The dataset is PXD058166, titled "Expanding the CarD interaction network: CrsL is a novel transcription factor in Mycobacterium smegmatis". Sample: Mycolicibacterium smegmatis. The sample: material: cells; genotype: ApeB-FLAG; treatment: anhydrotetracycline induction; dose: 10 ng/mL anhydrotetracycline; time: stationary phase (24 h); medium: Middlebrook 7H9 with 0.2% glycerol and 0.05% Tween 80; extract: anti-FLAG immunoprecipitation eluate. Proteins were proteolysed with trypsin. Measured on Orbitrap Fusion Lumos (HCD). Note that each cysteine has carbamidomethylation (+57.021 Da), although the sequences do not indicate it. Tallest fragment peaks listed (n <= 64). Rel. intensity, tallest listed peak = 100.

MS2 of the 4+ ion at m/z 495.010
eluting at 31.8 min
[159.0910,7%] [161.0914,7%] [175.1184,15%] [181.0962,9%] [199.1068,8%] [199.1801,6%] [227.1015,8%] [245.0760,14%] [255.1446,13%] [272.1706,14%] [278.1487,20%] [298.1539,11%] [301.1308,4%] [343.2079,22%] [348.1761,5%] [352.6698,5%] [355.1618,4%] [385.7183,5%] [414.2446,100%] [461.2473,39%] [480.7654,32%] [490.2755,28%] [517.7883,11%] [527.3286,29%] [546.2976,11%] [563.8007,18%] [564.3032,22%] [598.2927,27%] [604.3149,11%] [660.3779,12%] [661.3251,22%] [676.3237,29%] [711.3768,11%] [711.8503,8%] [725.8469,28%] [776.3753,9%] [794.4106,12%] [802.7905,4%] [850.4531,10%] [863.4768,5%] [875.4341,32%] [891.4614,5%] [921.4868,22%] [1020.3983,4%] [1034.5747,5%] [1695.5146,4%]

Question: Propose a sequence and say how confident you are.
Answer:
1) HRIELGSGALGDDEIAAPR: 99%

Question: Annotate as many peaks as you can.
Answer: 414.2446 -> y4; 461.2473 -> b9++; 527.3286 -> y5; 725.8469 -> b14++; 661.3251 -> b13++; 921.4868 -> b9; 343.2079 -> y3; 175.1184 -> y1; 272.1706 -> y2; 245.0760 -> internal DE; 255.1446 -> y2-NH3; 517.7883 -> b10++; 546.2976 -> b11++; 850.4531 -> b8; 1034.5747 -> b10

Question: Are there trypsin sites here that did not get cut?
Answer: 1, C-terminal to R2.

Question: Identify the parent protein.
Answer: Urease accessory protein UreD (MSMEI_3537, I7FEV3), residues 155 to 173 (not unique: other genes encoding it, 1).